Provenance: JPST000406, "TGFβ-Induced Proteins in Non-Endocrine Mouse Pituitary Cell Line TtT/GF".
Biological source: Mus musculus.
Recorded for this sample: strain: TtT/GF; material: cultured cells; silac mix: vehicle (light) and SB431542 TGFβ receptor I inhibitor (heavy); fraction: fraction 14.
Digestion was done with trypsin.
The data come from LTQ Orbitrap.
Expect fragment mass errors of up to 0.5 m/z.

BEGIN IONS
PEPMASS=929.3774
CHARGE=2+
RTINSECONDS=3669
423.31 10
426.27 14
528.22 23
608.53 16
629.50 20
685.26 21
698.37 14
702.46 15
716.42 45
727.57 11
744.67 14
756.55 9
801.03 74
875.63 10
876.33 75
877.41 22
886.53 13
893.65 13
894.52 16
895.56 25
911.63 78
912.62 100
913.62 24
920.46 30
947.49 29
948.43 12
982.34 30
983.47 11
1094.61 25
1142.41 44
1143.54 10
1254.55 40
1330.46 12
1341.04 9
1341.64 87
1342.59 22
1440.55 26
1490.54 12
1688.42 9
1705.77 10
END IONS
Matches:
1. AWC(cam)VSC(cam)FAC(cam)STC(cam)NTK(+6) [secure]
Chemical formula: C69[13C]6H114N22O25S4 | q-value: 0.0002 | Species: Mus musculus
Labelled peaks: y11 (1341.64), b7 (911.63), y7 (876.33), y13^2 (801.03), y6 (716.42), b9 (1142.41), y10 (1254.55), b8 (982.34), p-H2O^2 (920.46), y8 (947.49), y12 (1440.55), y9 (1094.61), y4 (528.22), y11 M+1 (1342.59), y7 M+1 (877.41), y5 (629.50), y6-H2O (698.37), y8 M+1 (948.43), b11 (1330.46), b12 (1490.54), b8 M+1 (983.47), b14 (1705.77), b9 M+1 (1143.54)